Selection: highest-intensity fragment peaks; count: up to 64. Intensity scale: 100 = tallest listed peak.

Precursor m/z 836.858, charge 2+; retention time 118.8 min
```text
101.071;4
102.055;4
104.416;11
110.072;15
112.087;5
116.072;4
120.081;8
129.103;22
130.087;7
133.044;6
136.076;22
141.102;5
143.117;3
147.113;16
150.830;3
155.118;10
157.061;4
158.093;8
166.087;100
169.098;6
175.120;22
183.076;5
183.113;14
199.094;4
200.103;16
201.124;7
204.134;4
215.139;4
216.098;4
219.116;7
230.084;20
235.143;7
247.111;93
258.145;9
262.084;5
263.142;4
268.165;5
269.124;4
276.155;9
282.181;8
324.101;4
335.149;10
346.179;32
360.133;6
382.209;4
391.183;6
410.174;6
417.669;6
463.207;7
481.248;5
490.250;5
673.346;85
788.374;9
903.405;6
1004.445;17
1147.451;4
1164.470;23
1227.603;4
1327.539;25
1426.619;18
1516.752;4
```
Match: VM(ox)VYC(cam)TDDPIQC(cam)R 0.99
Modified residues: oxidation on M2, carbamidomethylation on C5 and carbamidomethylation on C12
Intensity explained: 56%
From protein: Thiazole synthase (thiG, Q7WF21)
Species: Bordetella bronchiseptica
Neutral mass: 1671.701 Da
Marked peaks:
```text
101.071;4 <immonium Q>
102.055;4 <unassigned>
104.416;11 <unassigned>
110.072;15 <unassigned>
112.087;5 <immonium R-NH3>
116.072;4 <unassigned>
120.081;8 <unassigned>
129.103;22 <unassigned>
130.087;7 <unassigned>
133.044;6 <immonium C(cam)>
136.076;22 <immonium Y>
141.102;5 <unassigned>
143.117;3 <unassigned>
147.113;16 <unassigned>
150.830;3 <unassigned>
155.118;10 <unassigned>
157.061;4 <unassigned>
158.093;8 <y1-NH3>
166.087;100 <unassigned>
169.098;6 <unassigned>
175.120;22 <y1>
183.076;5 <unassigned>
183.113;14 <b2-CH4SO>
199.094;4 <unassigned>
200.103;16 <unassigned>
201.124;7 <unassigned>
204.134;4 <unassigned>
215.139;4 <unassigned>
216.098;4 <unassigned>
219.116;7 <a2>
230.084;20 <unassigned>
235.143;7 <int. VY-CO>
247.111;93 <b2>
258.145;9 <unassigned>
262.084;5 <int. C(cam)T>
263.142;4 <int. VY>
268.165;5 <unassigned>
269.124;4 <unassigned>
276.155;9 <unassigned>
282.181;8 <b3-CH4SO>
324.101;4 <int. YC(cam)>
335.149;10 <y2>
346.179;32 <b3>
360.133;6 <unassigned>
382.209;4 <unassigned>
391.183;6 <unassigned>
410.174;6 <int. M(ox)VY>
417.669;6 <unassigned>
463.207;7 <y3>
481.248;5 <unassigned>
490.250;5 <unassigned>
673.346;85 <y5>
788.374;9 <y6>
903.405;6 <y7>
1004.445;17 <y8>
1147.451;4 <y9-NH3>
1164.470;23 <y9>
1227.603;4 <unassigned>
1327.539;25 <y10>
1426.619;18 <y11>
1516.752;4 <unassigned>
```

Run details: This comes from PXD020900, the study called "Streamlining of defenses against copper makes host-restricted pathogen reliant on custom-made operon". Sample: Bordetella bronchiseptica. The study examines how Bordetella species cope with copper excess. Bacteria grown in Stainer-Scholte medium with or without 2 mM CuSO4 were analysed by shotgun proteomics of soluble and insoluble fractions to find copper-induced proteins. Experimental condition: material: cells; medium: Stainer-Scholte medium. Proteolysis: trypsin. MS/MS acquired on Q Exactive.